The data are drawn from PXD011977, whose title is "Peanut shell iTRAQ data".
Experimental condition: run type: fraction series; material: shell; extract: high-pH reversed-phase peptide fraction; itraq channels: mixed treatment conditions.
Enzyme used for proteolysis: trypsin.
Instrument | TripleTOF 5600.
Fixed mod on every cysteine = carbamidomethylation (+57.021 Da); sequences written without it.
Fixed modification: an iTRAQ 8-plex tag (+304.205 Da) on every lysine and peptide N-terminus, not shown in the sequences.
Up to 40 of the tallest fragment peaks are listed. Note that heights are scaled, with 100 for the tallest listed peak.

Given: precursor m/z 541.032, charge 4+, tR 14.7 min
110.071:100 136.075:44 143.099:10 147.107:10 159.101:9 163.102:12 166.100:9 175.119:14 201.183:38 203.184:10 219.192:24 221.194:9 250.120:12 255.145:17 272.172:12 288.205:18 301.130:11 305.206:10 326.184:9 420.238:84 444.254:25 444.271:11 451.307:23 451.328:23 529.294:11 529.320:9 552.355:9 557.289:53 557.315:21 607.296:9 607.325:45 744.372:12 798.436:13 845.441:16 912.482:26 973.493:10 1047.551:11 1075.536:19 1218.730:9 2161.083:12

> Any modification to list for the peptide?
No reportable modification.

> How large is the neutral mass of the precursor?
Subtract 1.00728 from the m/z and multiply the result by 4: 2160.099 Da.

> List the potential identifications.
1. DHLQNYIQTHYTAPR, 99%

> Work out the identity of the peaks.
175.119 -> y1, 272.172 -> y2, 444.254 -> y4, 607.325 -> y5, 744.372 -> y6, 845.441 -> y7, 973.493 -> y8, 420.238 -> b1, 557.289 -> b2, 798.436 -> b4, 912.482 -> b5, 1075.536 -> b6, 255.145 -> y2-NH3, 326.184 -> y3-NH3, 529.294 -> a2, 1047.551 -> a6, 301.130 -> HY internal, 110.071 -> Imm-H, 136.075 -> Imm-Y